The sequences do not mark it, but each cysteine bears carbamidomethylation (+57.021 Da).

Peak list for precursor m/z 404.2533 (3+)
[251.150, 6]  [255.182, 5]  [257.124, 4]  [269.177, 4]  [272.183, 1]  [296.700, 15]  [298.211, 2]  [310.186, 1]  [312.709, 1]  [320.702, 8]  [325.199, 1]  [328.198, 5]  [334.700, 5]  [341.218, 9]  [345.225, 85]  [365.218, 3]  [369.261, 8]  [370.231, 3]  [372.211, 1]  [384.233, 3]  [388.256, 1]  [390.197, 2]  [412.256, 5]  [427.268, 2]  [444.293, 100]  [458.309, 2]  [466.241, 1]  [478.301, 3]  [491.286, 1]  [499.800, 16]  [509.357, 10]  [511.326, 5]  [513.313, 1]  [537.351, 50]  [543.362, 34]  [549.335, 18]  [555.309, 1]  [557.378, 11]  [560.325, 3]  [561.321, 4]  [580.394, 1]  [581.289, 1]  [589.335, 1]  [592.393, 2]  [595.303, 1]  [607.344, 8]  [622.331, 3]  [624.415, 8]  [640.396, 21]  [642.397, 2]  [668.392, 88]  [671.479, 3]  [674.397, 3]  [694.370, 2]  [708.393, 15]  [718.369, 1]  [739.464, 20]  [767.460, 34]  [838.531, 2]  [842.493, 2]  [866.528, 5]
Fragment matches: {"b(5)++": 269.18, "y(5)++": 272.18, "int VVV": 298.21, "int RPA": 325.20, "y(3)-NH3": 328.20, "b(6)++": 334.70, "y(3)": 345.23, "b(3)": 369.26, "b(7)++": 384.23, "y(4)-NH3": 427.27, "y(4)": 444.29, "y(9)-NH3++": 491.29, "y(9)++": 499.80, "a(5)": 509.36, "b(5)": 537.35, "y(5)": 543.36, "y(10)++": 549.34, "a(6)": 640.40, "b(6)": 668.39, "y(6)": 674.40, "a(7)": 739.46, "b(7)": 767.46, "a(8)": 838.53, "y(8)": 842.49, "b(8)": 866.53}
Best candidate: LVRPAMVVVAR
Certainty: confident, 99%
Mods: none; Chemical formula: C54H99N17O12S; Share of listed intensity explained: 78%; Cleavages seen: 7 of 10

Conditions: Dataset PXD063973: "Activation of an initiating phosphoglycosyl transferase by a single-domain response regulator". The sample analysed here came from Myxococcus xanthus DK 1622. Sample details: strain: DK1622 background; material: cells. Proteins were digested with trypsin. The mass spectrometer used was Orbitrap Exploris 480, with HCD as the fragmentation method.